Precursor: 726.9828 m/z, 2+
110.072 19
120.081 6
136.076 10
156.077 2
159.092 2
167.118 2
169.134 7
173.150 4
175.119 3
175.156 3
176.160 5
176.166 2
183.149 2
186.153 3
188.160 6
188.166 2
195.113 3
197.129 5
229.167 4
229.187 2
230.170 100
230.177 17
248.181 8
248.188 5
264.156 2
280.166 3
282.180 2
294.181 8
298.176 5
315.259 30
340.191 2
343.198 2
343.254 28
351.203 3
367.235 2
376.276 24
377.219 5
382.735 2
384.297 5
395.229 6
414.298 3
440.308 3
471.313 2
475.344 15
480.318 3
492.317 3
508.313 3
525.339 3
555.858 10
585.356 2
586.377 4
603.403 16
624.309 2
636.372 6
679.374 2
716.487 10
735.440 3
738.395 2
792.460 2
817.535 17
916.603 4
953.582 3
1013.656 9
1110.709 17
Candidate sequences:
1) (+229.16)-LPPVTLQVK(+229.16) | very strong, 99%
Chemical formula: C63[13C]8H123N13[15N]2O16 | Precursor mass error: +2.0 ppm | Matched intensity: 64% | Backbone bonds with an ion: 8 of 8 | From protein: Ladinin-1 (LAD1, O00515) | Residues: 336-344 | Taxon: Homo sapiens | Observed mass: 1451.951 Da | Order not shown by the fragments: none
Peak labels: [(230.170, "intact tag"), (280.166, "int PVT-H2O"), (294.181, "int PPV"), (298.176, "int PVT"), (315.259, "a1"), (343.198, "int TLQ"), (343.254, "b1"), (376.276, "y1"), (395.229, "int PPVT"), (440.308, "b2"), (475.344, "y2"), (508.313, "int PPVTL"), (555.858, "y8^2"), (586.377, "y3-NH3"), (603.403, "y3"), (636.372, "int PPVTLQ"), (716.487, "y4"), (817.535, "y5"), (916.603, "y6"), (1013.656, "y7"), (1110.709, "y8")]

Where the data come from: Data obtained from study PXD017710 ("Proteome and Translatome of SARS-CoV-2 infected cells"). The sample was taken from Homo sapiens. For digestion, trypsin was used. Acquired on Q Exactive HF with HCD.